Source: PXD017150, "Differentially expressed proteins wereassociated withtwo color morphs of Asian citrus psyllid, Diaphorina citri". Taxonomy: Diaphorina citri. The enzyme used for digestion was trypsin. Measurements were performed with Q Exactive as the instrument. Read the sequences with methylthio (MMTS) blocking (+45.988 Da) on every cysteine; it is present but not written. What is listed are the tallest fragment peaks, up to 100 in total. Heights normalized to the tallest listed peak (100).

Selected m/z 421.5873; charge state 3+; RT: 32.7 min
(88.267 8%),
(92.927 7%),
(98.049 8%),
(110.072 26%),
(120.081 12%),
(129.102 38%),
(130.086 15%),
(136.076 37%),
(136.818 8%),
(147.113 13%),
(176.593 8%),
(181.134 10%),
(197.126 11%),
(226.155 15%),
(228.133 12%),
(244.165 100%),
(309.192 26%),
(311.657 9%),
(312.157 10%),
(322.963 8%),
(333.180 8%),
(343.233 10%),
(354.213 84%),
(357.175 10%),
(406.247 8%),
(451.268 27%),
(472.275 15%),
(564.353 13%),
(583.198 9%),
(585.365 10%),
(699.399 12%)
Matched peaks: 244.165 [y2], 354.213 [b4], 129.102 [y1-H2O], 451.268 [b5], 472.275 [y4], 226.155 [y2-H2O], 130.086 [y1-NH3], 147.113 [y1], 564.353 [b6], 699.399 [y6], 228.133 [int. LN], 197.126 [int. VP], 343.233 [y3], 585.365 [y5], 357.175 [int. NLE]
Top hit: KGPAPLNLEVPK
Certainty: 99%
Modifications: none
Molecular formula: C58H99N15O16
Monoisotopic mass: 1261.7394 Da
Precursor error: +0.5 ppm
Explained intensity: 66%
Observed mass: 1261.740 Da
Order not fixed by the main ion series: K1-A4